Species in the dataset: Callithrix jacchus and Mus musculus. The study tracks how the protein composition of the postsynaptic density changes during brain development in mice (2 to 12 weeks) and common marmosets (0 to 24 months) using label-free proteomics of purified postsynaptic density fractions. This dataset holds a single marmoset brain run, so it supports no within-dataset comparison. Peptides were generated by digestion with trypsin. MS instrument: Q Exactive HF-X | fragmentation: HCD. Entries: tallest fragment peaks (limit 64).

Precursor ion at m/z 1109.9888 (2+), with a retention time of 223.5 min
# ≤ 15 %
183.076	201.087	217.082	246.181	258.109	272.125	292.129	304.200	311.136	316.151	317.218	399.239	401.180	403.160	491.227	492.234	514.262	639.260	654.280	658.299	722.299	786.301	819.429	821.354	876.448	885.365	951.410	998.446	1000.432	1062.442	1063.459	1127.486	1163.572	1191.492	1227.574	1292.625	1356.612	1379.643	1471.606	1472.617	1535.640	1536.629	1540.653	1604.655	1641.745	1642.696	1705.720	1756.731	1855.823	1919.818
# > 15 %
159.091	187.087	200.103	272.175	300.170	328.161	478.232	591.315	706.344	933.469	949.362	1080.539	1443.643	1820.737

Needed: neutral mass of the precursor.
From (m/z − 1.00728) × 2 we get 2217.963 Da.

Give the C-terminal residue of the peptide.
Lysine [K].

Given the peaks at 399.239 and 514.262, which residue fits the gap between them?
Spacing 115.023 -> aspartate (D), residue mass 115.027.

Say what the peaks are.
246.181 = y2+ +VK | 317.218 = y3+ +A | 478.232 = y4+ +C[Carboxymethyl] | 591.315 = y5+ +I | 706.344 = y6+ +D | 819.429 = y7+ +L | 876.448 = y8+ +G | 933.469 = y9+ +G | 1080.539 = y10+ +F | 1227.574 = y11+ +M[Oxidation] | 1356.612 = y12+ +E | 1443.643 = y13+ +S | 1604.655 = y14+ +C[Carboxymethyl] | 1705.720 = y15+ +T | 1820.737 = y16+ +D | 1919.818 = y17+ +V | 300.170 = b2+ +LW | 399.239 = b3+ +V | 514.262 = b4+ +D | 1163.572 = y11-CH4SO+ | 1292.625 = y12-CH4SO+ | 1379.643 = y13-CH4SO+ | 1756.731 = y16-CH4SO+ | 951.410 = y17-H2O++ | 272.175 = a2+ | 217.082 = int(DT) | 316.151 = int(VDT) | 401.180 = int(WVD) | 159.091 = Imm-W

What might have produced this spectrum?
LWVDTC[Carboxymethyl]SEM[Oxidation]FGGLDIC[Carboxymethyl]AVK - 99%

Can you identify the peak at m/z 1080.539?
The peak at m/z 1080.539 is the ion y10+, which here means the last 10 residues (FGGLDICAVK), charge 1+.

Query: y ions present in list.
y2, y3, y4, y5, y6, y7, y8, y9, y10, y11, y12, y13, y14, y15, y16 and y17.